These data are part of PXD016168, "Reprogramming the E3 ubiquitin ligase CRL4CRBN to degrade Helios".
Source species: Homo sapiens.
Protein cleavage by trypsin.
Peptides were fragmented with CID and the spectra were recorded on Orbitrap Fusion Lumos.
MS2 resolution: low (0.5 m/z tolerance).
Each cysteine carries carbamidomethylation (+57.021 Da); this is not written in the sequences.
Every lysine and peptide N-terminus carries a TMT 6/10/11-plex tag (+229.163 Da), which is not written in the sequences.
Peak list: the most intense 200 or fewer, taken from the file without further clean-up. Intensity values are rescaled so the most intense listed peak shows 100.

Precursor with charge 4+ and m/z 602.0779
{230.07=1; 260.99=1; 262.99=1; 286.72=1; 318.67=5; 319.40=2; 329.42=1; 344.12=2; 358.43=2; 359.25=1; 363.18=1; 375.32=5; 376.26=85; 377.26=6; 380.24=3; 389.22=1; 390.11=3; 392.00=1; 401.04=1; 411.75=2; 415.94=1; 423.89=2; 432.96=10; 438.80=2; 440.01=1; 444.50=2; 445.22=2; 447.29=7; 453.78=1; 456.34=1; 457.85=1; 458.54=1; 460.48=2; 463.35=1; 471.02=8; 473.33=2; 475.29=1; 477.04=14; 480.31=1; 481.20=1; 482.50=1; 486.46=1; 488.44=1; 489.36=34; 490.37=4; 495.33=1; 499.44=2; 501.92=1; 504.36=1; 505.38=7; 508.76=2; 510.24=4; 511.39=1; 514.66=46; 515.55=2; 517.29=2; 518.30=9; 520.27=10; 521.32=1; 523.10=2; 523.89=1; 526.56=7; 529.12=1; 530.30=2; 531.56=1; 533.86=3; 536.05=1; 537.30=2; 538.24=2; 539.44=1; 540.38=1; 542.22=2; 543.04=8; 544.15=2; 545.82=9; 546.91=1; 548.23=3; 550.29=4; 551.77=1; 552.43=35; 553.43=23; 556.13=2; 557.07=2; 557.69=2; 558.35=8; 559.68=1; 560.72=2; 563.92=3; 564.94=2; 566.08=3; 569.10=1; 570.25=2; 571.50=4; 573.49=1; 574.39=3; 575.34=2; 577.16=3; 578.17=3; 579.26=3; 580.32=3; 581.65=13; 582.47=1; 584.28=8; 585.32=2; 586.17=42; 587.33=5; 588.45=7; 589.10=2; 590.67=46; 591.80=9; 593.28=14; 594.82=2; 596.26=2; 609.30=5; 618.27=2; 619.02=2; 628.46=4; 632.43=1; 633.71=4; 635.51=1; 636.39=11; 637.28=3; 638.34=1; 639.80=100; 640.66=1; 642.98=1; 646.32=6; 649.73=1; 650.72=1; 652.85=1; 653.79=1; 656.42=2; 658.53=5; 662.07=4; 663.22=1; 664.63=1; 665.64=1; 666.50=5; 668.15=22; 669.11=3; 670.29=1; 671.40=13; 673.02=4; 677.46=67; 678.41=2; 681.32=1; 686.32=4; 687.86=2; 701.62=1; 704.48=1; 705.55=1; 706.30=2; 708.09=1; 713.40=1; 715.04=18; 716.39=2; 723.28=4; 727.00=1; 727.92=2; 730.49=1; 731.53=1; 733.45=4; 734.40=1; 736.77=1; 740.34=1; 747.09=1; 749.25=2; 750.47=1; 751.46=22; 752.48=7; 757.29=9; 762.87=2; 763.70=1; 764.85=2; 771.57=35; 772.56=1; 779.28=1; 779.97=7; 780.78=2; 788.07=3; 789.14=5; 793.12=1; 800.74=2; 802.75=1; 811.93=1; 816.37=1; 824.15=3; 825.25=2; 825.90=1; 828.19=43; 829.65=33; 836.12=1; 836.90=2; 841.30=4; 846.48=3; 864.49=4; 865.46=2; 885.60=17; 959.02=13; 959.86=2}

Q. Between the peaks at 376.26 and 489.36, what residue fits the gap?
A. The peaks are 113.10 apart, matching leucine or isoleucine (L/I) with residue mass 113.08.

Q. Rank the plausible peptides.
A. REEDGHLFSQLLDM(+15.99)LK, 0.99

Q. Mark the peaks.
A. y1+ 376.26, y1+ isotope 377.26, y5++ 432.96, b10+++ or b6++ 477.04, y2+ 489.36, y2+ isotope 490.37, b11+++ 514.66, b12+++ 552.43, b13+++ 590.67, y3+ 636.39, y3+ isotope 637.28, b14+++ 639.80, b15+++ 677.46, b10++ 715.04, y4+ 751.46, y4+ isotope 752.48, b11++ 771.57, b12++ 828.19, y5+ 864.49, y5+ isotope 865.46, b13++ 885.60, b14++ 959.02

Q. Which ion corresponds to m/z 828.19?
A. Peak at m/z 828.19, assigned b12++: the first 12 residues (REEDGHLFSQLL), charge 2+.

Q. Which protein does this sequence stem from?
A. RNA helicase aquarius (AQR, O60306), residues 291 to 306.